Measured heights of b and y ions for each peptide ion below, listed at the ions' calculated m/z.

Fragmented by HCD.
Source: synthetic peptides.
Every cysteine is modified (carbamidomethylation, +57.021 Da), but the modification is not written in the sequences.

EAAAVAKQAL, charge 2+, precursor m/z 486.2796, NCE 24
  132.102/28% <y1>
  201.087/27% <b2>
  203.139/17% <y2>
  272.124/22% <b3>
  315.203/7% <y6²⁺>
  331.198/6% <y3>
  343.161/22% <b4>
  350.721/5% <y7²⁺>
  385.214/3% <b8²⁺>
  386.240/8% <y8²⁺>
  420.732/7% <b9²⁺>
  421.758/1% <y9²⁺>
  442.230/14% <b5>
  459.293/20% <y4>
  530.330/100% <y5>
  629.398/58% <y6>
  641.362/5% <b7>
  700.435/31% <y7>
  769.420/8% <b8>
  771.472/26% <y8>
  840.457/11% <b9>
  842.509/1% <y9>

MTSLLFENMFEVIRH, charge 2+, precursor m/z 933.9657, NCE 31
  156.077/20% <y1>
  233.095/19% <b2>
  312.178/28% <y2>
  320.127/19% <b3>
  425.262/15% <y3>
  433.212/21% <b4>
  524.330/16% <y4>
  546.296/11% <b5>
  653.373/14% <y5>
  661.322/8% <y10²⁺>
  717.864/7% <y11²⁺>
  774.406/4% <y12²⁺>
  800.441/28% <y6>
  817.922/7% <y13²⁺>
  868.445/4% <y14²⁺>
  931.482/16% <y7>
  1045.525/41% <y8>
  1067.490/4% <b9>
  1174.567/61% <y9>
  1321.636/100% <y10>
  1434.720/41% <y11>
  1547.804/5% <y12>
  1634.836/6% <y13>
  1711.855/3% <b14>

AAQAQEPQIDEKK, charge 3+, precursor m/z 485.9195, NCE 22
  143.081/31% <b2>
  147.113/1% <y1>
  271.140/16% <b3>
  275.208/4% <y2>
  342.177/7% <b4>
  404.250/2% <y3>
  429.240/21% <y7²⁺>
  470.236/2% <b5>
  493.761/8% <y8²⁺>
  519.277/4% <y4>
  557.791/20% <y9²⁺>
  593.309/100% <y10²⁺>
  599.278/3% <b6>
  632.361/5% <y5>
  657.338/88% <y11²⁺>
  692.857/13% <y12²⁺>
  857.473/8% <y7>
  986.515/2% <y8>

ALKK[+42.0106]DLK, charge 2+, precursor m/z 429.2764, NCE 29
  147.113/56% <y1>
  185.128/18% <b2>
  260.197/100% <y2>
  299.682/1% <b5²⁺>
  313.223/3% <b3>
  337.216/29% <y5²⁺>
  375.224/11% <y3>
  393.758/34% <y6²⁺>
  483.329/8% <b4>
  545.329/51% <y4>
  598.356/54% <b5>
  673.424/93% <y5>
  711.440/8% <b6>
  786.508/11% <y6>

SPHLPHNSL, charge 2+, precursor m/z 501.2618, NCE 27
  110.071/11% <imm. H>
  185.092/9% <b2>
  219.134/5% <y2>
  322.151/12% <b3>
  333.177/4% <y3>
  335.177/6% <b6²⁺>
  392.198/21% <b7²⁺>
  409.219/100% <y7²⁺>
  435.235/13% <b4>
  435.714/20% <b8²⁺>
  457.746/15% <y8²⁺>
  470.236/7% <y4>
  567.289/31% <y5>
  669.347/7% <b6>
  680.373/13% <y6>
  817.432/11% <y7>